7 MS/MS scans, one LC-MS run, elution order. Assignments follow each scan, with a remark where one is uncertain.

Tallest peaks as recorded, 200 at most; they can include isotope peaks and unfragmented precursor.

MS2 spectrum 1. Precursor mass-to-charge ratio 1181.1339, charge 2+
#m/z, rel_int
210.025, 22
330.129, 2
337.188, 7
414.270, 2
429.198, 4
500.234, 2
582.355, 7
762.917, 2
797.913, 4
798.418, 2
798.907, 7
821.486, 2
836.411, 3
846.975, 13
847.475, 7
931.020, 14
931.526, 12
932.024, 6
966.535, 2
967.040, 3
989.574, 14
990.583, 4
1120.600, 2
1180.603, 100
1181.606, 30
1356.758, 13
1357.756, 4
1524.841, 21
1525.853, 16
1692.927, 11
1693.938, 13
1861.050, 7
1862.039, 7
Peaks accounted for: 414.270 y4 | 582.355 y6 +PA | 821.486 y9 +PAA | 989.574 y11 +PA | 1356.758 y15 | 1524.841 y17 +PA | 762.917 y17(2+) | 1692.927 y19 +PA | 846.975 y19(2+) | 1861.050 y21 +PA | 931.020 y21(2+) | 966.535 y22(2+) +A | 330.129 b3 +AEE | 429.198 b4 +V | 500.234 b5 +A | 836.411 b9 | 337.188 APAP internal | 847.475 y19(2+) M+1 | 931.526 y21(2+) M+1 | 932.024 y21(2+) M+2 | 967.040 y22(2+) M+1 | 990.583 y11 M+1 | 1357.756 y15 M+1 | 1525.853 y17 M+1 | 1693.938 y19 M+1 | 1862.039 y21 M+1
Putative IDs: {"AEEVAPAPAPAPQAAPAPAAPAPVAK at M+1": "probable"}
Intensity explained: 54%

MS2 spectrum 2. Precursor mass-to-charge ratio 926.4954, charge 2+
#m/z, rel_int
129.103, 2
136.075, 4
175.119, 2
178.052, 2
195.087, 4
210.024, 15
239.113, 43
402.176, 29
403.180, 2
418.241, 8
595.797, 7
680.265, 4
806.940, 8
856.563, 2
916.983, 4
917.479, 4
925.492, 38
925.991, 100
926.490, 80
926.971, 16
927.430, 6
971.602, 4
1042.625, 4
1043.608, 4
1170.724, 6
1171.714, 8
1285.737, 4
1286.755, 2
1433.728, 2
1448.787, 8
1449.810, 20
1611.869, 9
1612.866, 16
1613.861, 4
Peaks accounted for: 175.119 y1 +R | 418.241 y4 +GVS | 856.563 y8 | 1042.625 y10 +AD | 1170.724 y11 +K | 1285.737 y12 +D | 1448.787 y13 +Y | 1611.869 y14 +Y | 239.113 b2 +TH | 402.176 b3 +Y | 680.265 b5 +YD | 916.983 precursor-NH3(2+) | 925.492 precursor(2+) | 136.075 imm(Y) | 403.180 b3 M+1 | 917.479 precursor-NH3(2+) M+1 | 925.991 precursor(2+) M+1 | 926.490 precursor(2+) M+2 | 1612.866 y14 M+1 | 1613.861 y14 M+2
Putative IDs: {"THYYDKADLILVGVSR at M+2": "secure"}
Intensity explained: 79%

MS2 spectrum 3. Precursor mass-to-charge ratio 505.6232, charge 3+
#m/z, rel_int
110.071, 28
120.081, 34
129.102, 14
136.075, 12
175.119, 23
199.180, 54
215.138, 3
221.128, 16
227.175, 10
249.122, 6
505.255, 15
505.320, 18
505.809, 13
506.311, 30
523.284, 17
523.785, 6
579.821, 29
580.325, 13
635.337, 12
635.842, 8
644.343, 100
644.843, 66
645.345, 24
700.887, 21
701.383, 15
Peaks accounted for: 175.119 y1 +R | 523.284 y9(2+) | 579.821 y10(2+) +I | 644.343 y11(2+) +E | 700.887 y12(2+) +I | 227.175 b2 +II | 635.337 y11-H2O(2+) | 199.180 a2 | 523.785 y9(2+) M+1 | 580.325 y10(2+) M+1 | 635.842 y11-H2O(2+) M+1 | 644.843 y11(2+) M+1 | 645.345 y11(2+) M+2 | 701.383 y12(2+) M+1
Putative IDs: {"IIEIGC(+57.02)VEVIGRR at M+1": "probable", "IIEIGC(+57.02)VEVLGRR at M+1": "outside chance"}
Intensity explained: 68%

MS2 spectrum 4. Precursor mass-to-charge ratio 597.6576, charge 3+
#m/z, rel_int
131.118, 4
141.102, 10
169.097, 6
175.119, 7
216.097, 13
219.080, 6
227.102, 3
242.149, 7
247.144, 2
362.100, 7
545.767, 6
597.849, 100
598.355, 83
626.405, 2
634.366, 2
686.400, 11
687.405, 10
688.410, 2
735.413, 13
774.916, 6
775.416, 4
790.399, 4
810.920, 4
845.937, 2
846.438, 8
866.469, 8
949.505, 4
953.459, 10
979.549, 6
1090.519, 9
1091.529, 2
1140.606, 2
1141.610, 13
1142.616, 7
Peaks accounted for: 175.119 y1 +R | 790.399 y7 | 953.459 y8 +Y | 1090.519 y9 +H | 545.767 y9(2+) | 774.916 y13(2+) | 242.149 b2 +IQ | 775.416 y13(2+) M+1 | 1091.529 y9 M+1
Putative IDs: {"IQFVVLHYTNASLER at M+1": "probable"}
Intensity explained: 14%

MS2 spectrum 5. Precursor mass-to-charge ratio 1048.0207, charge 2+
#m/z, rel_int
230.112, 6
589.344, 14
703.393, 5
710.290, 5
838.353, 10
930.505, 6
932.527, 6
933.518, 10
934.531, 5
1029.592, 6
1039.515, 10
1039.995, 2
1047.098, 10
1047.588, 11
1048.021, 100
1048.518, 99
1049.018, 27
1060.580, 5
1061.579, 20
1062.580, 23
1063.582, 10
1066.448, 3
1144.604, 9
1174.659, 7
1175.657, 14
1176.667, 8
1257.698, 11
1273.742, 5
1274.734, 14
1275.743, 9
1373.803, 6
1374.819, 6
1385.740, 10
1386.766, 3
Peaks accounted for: 589.344 y5 | 703.393 y6 +N | 930.505 y8 +QV | 1029.592 y9 +V | 1144.604 y10 +D | 1257.698 y11 +L | 1385.740 y12 +Q | 710.290 b7 | 838.353 b8 +Q | 1066.448 b10 +LD | 1039.515 precursor-NH3(2+) | 1048.021 precursor(2+) | 1048.518 precursor(2+) M+1 | 1049.018 precursor(2+) M+2
Putative IDs: {"C(+39.99)SAITGHQLDVQVNPAFVR": "outside chance"}

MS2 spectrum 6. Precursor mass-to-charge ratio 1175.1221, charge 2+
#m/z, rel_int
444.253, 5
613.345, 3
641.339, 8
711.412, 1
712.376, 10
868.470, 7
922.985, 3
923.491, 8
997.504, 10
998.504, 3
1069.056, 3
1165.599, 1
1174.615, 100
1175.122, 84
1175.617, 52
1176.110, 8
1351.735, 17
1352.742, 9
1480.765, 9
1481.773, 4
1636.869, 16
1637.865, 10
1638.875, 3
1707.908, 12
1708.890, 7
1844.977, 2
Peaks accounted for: 444.253 y4 | 711.412 y7 +GPI | 1351.735 y13 | 1480.765 y14 +E | 1636.869 y16 +GV | 1707.908 y17 +A | 1844.977 y18 +H | 922.985 y18(2+) | 641.339 b6 | 712.376 b7 +A | 868.470 b9 +GV | 997.504 b10 +E | 613.345 a6 | 1174.615 precursor(2+) | 923.491 y18(2+) M+1 | 998.504 b10 M+1 | 1175.122 precursor(2+) M+1 | 1175.617 precursor(2+) M+2 | 1176.110 precursor(2+) M+3 | 1352.742 y13 M+1 | 1481.773 y14 M+1 | 1637.865 y16 M+1 | 1638.875 y16 M+2
Putative IDs: {"LVGYAHAGVEPELMGLGPIPATR at M+1": "probable"}
Intensity explained: 97%

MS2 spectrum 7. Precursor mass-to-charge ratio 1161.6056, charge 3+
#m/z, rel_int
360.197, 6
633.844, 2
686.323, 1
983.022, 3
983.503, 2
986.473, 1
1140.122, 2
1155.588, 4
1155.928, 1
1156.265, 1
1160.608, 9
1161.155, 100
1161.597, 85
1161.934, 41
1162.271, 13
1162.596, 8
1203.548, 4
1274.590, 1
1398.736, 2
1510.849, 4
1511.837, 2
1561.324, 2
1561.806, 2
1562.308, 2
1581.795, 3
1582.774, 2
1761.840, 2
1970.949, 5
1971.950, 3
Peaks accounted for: 360.197 y3 +GQR | 686.323 y6 +PND | 1203.548 y12 | 1274.590 y13 +A | 1970.949 y19 | 1510.849 b16 | 1561.324 b32(2+) | 633.844 b14-H2O(2+) | 1971.950 y19 M+1
Putative IDs: {"RISAAAADSGIGLTLLPVLYSHAGFGGQAPNDGQR at M+2": "uncertain"}

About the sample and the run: Sample: Pseudomonas putida KT2440. The sample: strain: PaW85 (KT2440 isogenic); material: whole cells; genotype: rluA deletion; medium: M9 glucose + casamino acids; time: mid-log phase. Digestion was done with trypsin. Instrument = LTQ Orbitrap XL.